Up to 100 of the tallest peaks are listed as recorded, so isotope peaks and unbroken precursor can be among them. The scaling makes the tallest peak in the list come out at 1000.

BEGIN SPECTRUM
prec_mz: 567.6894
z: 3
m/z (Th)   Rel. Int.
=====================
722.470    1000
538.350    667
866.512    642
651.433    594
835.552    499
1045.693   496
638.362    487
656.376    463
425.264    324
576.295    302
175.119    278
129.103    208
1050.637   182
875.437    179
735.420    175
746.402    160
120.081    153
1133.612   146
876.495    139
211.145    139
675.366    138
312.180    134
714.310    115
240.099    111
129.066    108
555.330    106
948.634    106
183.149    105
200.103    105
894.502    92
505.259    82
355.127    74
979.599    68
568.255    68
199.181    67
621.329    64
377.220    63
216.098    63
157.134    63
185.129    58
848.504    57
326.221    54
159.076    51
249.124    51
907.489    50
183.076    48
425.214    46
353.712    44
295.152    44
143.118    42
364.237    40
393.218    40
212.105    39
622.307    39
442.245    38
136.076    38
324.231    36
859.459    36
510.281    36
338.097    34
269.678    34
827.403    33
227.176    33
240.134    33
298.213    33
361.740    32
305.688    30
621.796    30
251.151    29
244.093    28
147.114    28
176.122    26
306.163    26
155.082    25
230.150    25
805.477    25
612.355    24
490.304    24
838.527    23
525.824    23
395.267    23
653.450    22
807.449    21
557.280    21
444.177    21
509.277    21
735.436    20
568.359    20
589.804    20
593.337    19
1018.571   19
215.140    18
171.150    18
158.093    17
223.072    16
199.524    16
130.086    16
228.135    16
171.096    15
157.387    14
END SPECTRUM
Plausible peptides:
#1 KQANLTPLLAILLHR | 0.99
Modifications: none
Precursor mass error: +0.2 ppm
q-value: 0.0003
Taxon: Enterobacter cloacae
Measured neutral mass: 1700.046 Da
Stretches of unproven order: K1-N4
Assignments:
175.119: y1
312.180: y2
425.264: y3
538.350: y4
269.678: y4++
651.433: y5
326.221: y5++
722.470: y6
361.740: y6++
835.552: y7
948.634: y8
1045.693: y9
442.245: b4
555.330: b5
656.376: b6
377.220: b7++
866.512: b8
979.599: b9
490.304: b9++
1050.637: b10
525.824: b10++
158.093: y1-NH3
295.152: y2-NH3
240.134: b2-NH3
120.081: b2-H2O++
425.214: b4-NH3
638.362: b6-H2O
735.420: b7-H2O
848.504: b8-H2O
157.134: int. LA-CO
183.149: int. PL-CO
185.129: int. LA
199.181: int. LL-CO
200.103: int. QA
211.145: int. PL
215.140: int. LT
227.176: int. LL
228.135: int. NL
251.151: int. LH
298.213: int. LLA
324.231: int. PLL
364.237: int. LLH
395.267: int. PLLA
176.122: y1 13C

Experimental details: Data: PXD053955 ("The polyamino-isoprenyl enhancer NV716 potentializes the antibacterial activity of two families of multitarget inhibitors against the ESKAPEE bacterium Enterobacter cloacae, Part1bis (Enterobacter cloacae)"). Organism of origin: Enterobacter cloacae. Digestion enzyme: trypsin. Data acquired on Q Exactive Plus. Multiply charged fragments may be listed at their singly charged m/z, since the data were charge-deconvoluted.